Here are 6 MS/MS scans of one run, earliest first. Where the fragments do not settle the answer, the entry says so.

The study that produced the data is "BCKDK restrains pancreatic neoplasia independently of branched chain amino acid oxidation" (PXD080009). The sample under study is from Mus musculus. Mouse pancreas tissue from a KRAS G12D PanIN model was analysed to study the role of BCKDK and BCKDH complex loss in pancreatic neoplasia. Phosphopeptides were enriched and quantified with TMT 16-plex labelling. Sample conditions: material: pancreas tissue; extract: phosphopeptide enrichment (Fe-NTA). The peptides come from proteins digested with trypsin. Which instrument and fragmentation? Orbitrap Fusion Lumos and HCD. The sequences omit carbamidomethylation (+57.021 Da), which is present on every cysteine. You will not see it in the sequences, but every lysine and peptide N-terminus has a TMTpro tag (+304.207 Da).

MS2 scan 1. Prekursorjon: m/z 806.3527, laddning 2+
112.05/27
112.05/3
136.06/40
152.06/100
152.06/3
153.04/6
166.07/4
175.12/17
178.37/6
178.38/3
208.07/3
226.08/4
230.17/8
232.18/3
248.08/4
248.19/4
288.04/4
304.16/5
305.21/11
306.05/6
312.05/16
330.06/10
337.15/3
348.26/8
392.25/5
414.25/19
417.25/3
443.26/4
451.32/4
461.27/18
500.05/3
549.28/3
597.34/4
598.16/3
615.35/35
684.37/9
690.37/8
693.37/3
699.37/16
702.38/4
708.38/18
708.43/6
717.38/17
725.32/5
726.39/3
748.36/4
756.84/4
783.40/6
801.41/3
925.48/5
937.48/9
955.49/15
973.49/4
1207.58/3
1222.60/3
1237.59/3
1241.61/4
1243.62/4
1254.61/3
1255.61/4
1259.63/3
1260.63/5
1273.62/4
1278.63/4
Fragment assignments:
- y1, 175.12
- y2, 304.16
- cleaved tag, 305.21
- b1, 392.25
- y3, 417.25
- b2-H3PO4, 461.27
- y5-H2O, 597.34
- y5, 615.35
- y6-H2O, 684.37
- y6, 702.38
- b4-H3PO4, 725.32
- y9-H3PO4, 955.49
Proposed peptide: SS[Phospho]PS[Phospho]SSPTLER
Chance of being right: 50%
Alternative assignments: SS[Phospho]PSSS[Phospho]PTLER (prob. 40%); SS[Phospho]PSS[Phospho]SPTLER (prob. 10%)
Protein: Protocadherin 18 (Pcdh18, Q8VHR0)

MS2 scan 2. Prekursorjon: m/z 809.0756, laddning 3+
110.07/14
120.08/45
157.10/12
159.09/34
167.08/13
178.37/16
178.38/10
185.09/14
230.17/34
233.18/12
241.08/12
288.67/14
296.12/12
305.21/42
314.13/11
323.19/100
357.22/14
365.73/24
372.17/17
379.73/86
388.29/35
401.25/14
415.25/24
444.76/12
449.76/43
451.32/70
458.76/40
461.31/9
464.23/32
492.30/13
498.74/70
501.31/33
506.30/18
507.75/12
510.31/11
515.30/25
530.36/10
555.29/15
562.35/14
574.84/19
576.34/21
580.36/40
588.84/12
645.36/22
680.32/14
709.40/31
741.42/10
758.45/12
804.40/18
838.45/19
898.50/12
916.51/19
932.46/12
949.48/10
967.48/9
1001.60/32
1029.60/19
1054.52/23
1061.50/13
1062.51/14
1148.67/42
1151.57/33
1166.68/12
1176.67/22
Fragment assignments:
- imm(F), 120.08
- internal-PS-CO, 157.10
- internal-PS-H2O, 167.08
- internal-PS, 185.09
- b2 2+, 288.67
- internal-PSE-H2O, 296.12
- cleaved tag, 305.21
- internal-PSE, 314.13
- b3-H3PO4 2+, 323.19
- b3 2+, 372.17
- b4-H3PO4 2+, 379.73
- b5-H3PO4 2+, 415.25
- y1, 451.32
- b6-H3PO4 2+, 458.76
- b5 2+, 464.23
- b6-H2O 2+, 498.74
- b6 2+, 507.75
- b7-H3PO4 2+, 515.30
- b7-H2O 2+, 555.29
- y2-H2O, 562.35
- b2, 576.34
- y2, 580.36
- b8-H3PO4 2+, 588.84
- b3-H3PO4, 645.36
- y3, 709.40
- b4-H3PO4, 758.45
- y4, 838.45
- b6-H3PO4, 916.51
- y5-H2O, 949.48
- y5, 967.48
- b7-H3PO4, 1029.60
- y6, 1054.52
- y7, 1151.57
- b8-H3PO4, 1176.67
Proposed peptide: RDS[Phospho]LASLFPSEEEEK
Chance of being right: 99%
Alternative assignments: none found
Share of listed intensity explained: 63% | Cleavages seen: 11 of 14 | Protein: Kinesin light chain 3 (Klc3, Q91W40)

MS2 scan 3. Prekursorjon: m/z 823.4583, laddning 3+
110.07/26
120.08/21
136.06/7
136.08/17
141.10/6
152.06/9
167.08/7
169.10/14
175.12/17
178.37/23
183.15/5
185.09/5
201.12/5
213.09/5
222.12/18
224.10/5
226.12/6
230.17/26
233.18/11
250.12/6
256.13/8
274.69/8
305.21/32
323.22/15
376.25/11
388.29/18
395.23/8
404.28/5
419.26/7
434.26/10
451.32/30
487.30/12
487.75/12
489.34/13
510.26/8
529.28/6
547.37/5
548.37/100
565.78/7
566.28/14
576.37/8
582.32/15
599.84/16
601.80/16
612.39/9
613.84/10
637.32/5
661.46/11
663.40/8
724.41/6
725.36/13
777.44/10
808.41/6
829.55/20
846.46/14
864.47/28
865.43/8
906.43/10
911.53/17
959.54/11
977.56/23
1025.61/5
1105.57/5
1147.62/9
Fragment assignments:
- internal-SPA, 256.13
- y2 2+, 274.69
- cleaved tag, 305.21
- b1, 376.25
- internal-PPLS, 395.23
- y1, 451.32
- b2, 489.34
- y2, 548.37
- b3, 576.37
- y9 2+, 612.39
- y3, 661.46
- b4, 663.40
- b6, 777.44
- y5, 829.55
- y13 2+, 846.46
- b7, 864.47
- b8-H2O, 959.54
- b8, 977.56
- b10-H3PO4, 1147.62
Proposed peptide: ALSSGGSITS[Phospho]PPLSPALPK
Chance of being right: 80%
Alternative assignments: ALSSGGSITSPPLS[Phospho]PALPK (prob. 15%)
Protein: GRB10-interacting GYF protein 2 (Gigyf2, Q6Y7W8)

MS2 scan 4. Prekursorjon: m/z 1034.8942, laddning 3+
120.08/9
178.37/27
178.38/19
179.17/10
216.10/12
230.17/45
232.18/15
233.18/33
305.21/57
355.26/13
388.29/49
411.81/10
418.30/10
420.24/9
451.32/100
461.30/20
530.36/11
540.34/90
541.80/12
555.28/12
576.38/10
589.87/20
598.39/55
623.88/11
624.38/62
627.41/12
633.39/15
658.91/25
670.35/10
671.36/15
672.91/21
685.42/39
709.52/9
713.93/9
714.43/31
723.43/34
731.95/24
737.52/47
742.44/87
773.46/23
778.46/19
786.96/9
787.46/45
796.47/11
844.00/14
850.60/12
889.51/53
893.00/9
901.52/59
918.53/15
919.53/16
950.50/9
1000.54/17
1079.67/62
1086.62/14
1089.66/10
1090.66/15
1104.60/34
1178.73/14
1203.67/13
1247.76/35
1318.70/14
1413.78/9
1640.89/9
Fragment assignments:
- imm(F), 120.08
- internal-SQ, 216.10
- cleaved tag, 305.21
- y1, 451.32
- b5 2+, 540.34
- internal-PTQID, 555.28
- b6 2+, 589.87
- y2, 598.39
- b7-H3PO4 2+, 624.38
- b8-H3PO4 2+, 672.91
- y3, 685.42
- a1, 709.52
- b9-H3PO4 2+, 723.43
- b1, 737.52
- y4, 742.44
- b10-H3PO4 2+, 787.46
- b11-H3PO4 2+, 844.00
- b2, 850.60
- y5, 889.51
- b11 2+, 893.00
- b12-H3PO4 2+, 901.52
- y6-NH3, 1000.54
- b5, 1079.67
- y7, 1104.60
- b6, 1178.73
- y8, 1203.67
- b7-H3PO4, 1247.76
- y9, 1318.70
- y10-H2O, 1413.78
Proposed peptide: KLGGDVS[Phospho]PTQIDVSQFGSFK
Chance of being right: 98%
Alternative assignments: none found
Share of listed intensity explained: 64% | Cleavages seen: 12 of 19 | Protein: Microtubule-associated protein 1B (Map1b, P14873)

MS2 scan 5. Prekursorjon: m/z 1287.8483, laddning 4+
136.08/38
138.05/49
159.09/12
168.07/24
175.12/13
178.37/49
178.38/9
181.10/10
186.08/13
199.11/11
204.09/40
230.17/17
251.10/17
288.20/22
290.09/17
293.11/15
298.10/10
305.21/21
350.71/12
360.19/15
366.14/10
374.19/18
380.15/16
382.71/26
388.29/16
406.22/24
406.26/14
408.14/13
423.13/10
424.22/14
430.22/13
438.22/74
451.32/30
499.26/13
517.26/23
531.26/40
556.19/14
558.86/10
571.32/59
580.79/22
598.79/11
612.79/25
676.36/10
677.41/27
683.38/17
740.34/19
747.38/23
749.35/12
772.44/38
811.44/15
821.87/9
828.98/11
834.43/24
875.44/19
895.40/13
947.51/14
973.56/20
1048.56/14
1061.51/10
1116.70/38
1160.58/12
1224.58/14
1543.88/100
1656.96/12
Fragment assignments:
- imm(Y), 136.08
- imm(W), 159.09
- y1, 175.12
- internal-PT-H2O, 181.10
- internal-PT, 199.11
- internal-SY, 251.10
- y2, 288.20
- internal-YE, 293.11
- cleaved tag, 305.21
- b4 2+, 374.19
- internal-SYE, 380.15
- b1, 406.26
- internal-DYE, 408.14
- internal-CFD, 423.13
- b5 2+, 438.22
- b6 2+, 531.26
- y7 2+, 558.86
- y5, 571.32
- b7 2+, 612.79
- b4-CH4SO, 683.38
- b9-H2O 2+, 740.34
- b4, 747.38
- b9 2+, 749.35
- y11 2+, 772.44
- b5-CH4SO, 811.44
- b10-H2O 2+, 821.87
- y12 2+, 828.98
- b5, 875.44
- b11 2+, 895.40
- internal-PTNDLK, 973.56
- b6, 1061.51
- y7, 1116.70
- b7-CH4SO, 1160.58
- b7, 1224.58
- y11, 1543.88
- y12, 1656.96
Proposed peptide: TM[Oxidation]GHQWYWSYEYTDYEDLCFDSYMIPTNDLKPGELR
Chance of being right: 90%
Alternative assignments: none found
Share of listed intensity explained: 59% | Cleavages seen: 13 of 35 | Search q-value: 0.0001

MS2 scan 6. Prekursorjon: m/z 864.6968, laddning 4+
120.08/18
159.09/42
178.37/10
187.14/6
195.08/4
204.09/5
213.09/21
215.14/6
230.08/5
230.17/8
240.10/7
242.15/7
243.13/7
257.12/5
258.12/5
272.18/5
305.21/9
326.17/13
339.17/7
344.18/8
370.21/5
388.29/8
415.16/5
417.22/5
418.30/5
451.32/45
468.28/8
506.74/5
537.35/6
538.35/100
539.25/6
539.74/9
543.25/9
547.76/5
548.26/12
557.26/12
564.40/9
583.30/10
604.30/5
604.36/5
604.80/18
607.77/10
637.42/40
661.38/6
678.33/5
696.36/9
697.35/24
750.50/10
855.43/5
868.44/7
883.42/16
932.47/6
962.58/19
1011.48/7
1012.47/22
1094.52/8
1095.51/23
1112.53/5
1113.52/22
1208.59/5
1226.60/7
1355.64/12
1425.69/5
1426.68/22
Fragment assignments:
- imm(W), 159.09
- internal-TI-CO, 187.14
- internal-PD, 213.09
- internal-TI, 215.14
- internal-ND, 230.08
- internal-IQ, 242.15
- internal-IE, 243.13
- internal-QQ, 257.12
- internal-AW, 258.12
- cleaved tag, 305.21
- internal-PDL, 326.17
- internal-ETI, 344.18
- internal-IQQ, 370.21
- internal-ANDN, 415.16
- y1, 451.32
- b1, 468.28
- y2, 538.35
- y3, 637.42
- b3, 696.36
- y4, 750.50
- y6, 962.58
- b5, 1011.48
- b6-H2O, 1094.52
- b6-NH3, 1095.51
- b6, 1112.53
- b7-NH3, 1208.59
- b9, 1425.69
Proposed peptide: YNNWETIEAWIQQVANDNPDLVSK
Chance of being right: 90%
Alternative assignments: none found
Share of listed intensity explained: 55% | Cleavages seen: 10 of 23 | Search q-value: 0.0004 | Protein: Carboxypeptidase B (Cpb1, B2RS76)